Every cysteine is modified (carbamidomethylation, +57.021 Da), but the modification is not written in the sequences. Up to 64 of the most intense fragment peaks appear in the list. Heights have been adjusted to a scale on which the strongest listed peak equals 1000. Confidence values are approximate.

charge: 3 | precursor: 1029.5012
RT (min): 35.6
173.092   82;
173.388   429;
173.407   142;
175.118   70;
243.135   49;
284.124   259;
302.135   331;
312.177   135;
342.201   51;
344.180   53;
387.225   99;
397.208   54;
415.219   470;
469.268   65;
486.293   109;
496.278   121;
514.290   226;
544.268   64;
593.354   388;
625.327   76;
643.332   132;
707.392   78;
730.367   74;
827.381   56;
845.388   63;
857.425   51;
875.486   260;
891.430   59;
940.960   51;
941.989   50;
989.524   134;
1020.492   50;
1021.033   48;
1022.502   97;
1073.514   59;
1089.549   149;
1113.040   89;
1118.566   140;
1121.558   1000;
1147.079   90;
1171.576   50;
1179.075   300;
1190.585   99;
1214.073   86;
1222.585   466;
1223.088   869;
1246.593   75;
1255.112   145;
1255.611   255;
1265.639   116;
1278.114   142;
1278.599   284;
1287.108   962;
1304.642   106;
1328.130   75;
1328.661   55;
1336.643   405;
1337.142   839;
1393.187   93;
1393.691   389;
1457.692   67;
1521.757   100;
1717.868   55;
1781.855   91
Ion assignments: 175.118 is y1, 312.177 is y2, 593.354 is y5, 707.392 is y6, 875.486 is y8, 989.524 is y9, 1118.566 is y10, 1265.639 is y11, 1393.691 is y12, 1521.757 is y13, 1781.855 is y15, 891.430 is y15^2, 940.960 is y16^2, 1022.502 is y17^2, 1121.558 is y19^2, 1179.075 is y20^2, 1222.585 is y21^2, 1287.108 is y22^2, 1336.643 is y23^2, 1393.187 is y24^2, 1457.692 is y25^2, 173.092 is b2, 302.135 is b3, 415.219 is b4, 514.290 is b5, 643.332 is b6, 730.367 is b7, 845.388 is b8, 1717.868 is y15-CH4SO, 1113.040 is y19-NH3^2, 1190.585 is y21-CH4SO^2, 1214.073 is y21-NH3^2, 1255.112 is y22-CH4SO^2, 1278.114 is y22-H2O^2, 1278.599 is y22-NH3^2, 1304.642 is y23-CH4SO^2, 1328.130 is y23-NH3^2, 284.124 is b3-H2O, 397.208 is b4-H2O, 496.278 is b5-H2O, 625.327 is b6-H2O, 827.381 is b8-H2O, 387.225 is a4, 486.293 is a5, 243.135 is internal EL, 342.201 is internal ELV, 344.180 is internal TEL, 1223.088 is y21^2 M+1, 1255.611 is y22-CH4SO^2 M+1, 1337.142 is y23^2 M+1
First choice: ATELVESDPTYVM[Oxidation]LQQFENPANPAIHR
Posterior probability: 0.99
Monoisotopic mass: 3085.4815 Da; Precursor mass error: +0.1 ppm; Organism: Ferrimicrobium acidiphilum; Neutral mass: 3085.482 Da

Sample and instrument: In terms of species, the sample is from Ferrimicrobium acidiphilum DSM 19497. The sample: run type: fraction series; strain: DSM 19497; material: cells; fraction: basic reverse phase fraction 09. The protein sample was treated with trypsin for digestion. Peptides were fragmented with HCD and the spectra were recorded on Orbitrap Fusion.